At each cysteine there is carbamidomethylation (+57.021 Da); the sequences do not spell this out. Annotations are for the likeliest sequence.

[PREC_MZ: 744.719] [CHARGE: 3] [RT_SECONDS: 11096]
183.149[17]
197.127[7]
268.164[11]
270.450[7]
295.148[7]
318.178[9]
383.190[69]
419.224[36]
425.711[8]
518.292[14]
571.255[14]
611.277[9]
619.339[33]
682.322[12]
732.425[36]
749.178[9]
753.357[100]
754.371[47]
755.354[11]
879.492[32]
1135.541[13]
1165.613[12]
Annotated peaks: 268.16 int. PLG | 318.18 y3 | 383.19 int. PLGD | 419.22 y4 | 518.29 y5 | 619.34 y6 | 732.43 y7 | 879.49 y8
Best hit: VMPMEQAAPLGDIFITVTGNK [90%]
Formula: C99H162N24O30S2
Calculated monoisotopic mass: 2231.1330 Da
Explained intensity: 47%
Precursor neutral mass: 2231.135 Da
Residues the ladder does not order: V1-I13, G19-K21

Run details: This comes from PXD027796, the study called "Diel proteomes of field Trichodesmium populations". Field populations of the nitrogen-fixing cyanobacterium Trichodesmium were sampled over a diel cycle in the subtropical Atlantic to follow day-night oscillations of the proteome. Colonies were collected in biological triplicate at several time points, and the study asks how photosynthesis and nitrogen fixation can occur together during the day. Experimental condition: organism: Trichodesmium; material: colonies of mixed morphology; setting: open ocean surface, subtropical Atlantic; extract: SDS protein extract, tryptic digest. Digestion was done with trypsin. Instrument | Q Exactive HF.